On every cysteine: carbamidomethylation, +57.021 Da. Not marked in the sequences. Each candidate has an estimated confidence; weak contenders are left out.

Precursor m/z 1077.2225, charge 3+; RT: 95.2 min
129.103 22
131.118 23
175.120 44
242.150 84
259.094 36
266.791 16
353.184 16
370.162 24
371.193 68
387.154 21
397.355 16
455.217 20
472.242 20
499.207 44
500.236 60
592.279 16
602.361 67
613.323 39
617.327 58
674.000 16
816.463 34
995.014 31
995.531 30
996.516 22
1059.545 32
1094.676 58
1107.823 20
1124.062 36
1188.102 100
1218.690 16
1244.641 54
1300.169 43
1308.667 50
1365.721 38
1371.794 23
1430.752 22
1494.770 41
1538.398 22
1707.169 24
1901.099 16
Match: LQEEIQLKEEAENNLAAFRADVDAATLAR at M+1 (very likely, 90%)
Theoretical neutral mass: 3227.6422 Da
Share of listed intensity explained: 62%
Protein: Desmin (DES, P17661)
Position in protein: 194-222
Protein's organism: Homo sapiens
Neutral mass: 3228.646 Da (M+1 peak)
Fragment ions:
1188.102: y22^2+
242.150: b2
371.193: b3
602.361: y6
500.236: b4
1244.641: y23^2+
1308.667: y24^2+
175.120: y1
1300.169: y24-NH3^2+
613.323: b5
1124.062: y21^2+
259.094: internal EE
816.463: y8
1059.545: y20^2+
995.014: y19^2+
1430.752: y14-NH3
996.516: y27^3+
387.154: internal QEE
472.242: a4
353.184: b3-H2O

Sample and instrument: Organism(s): Homo sapiens. Recorded for this sample: clinical group: histologically normal; time: fetal; material: heart; extract: basic reversed-phase peptide fractionation; method: basic reversed-phase fractionation, LTQ Orbitrap Elite; fraction: 01. Digestion of the proteins employed trypsin. Fragmentation | HCD.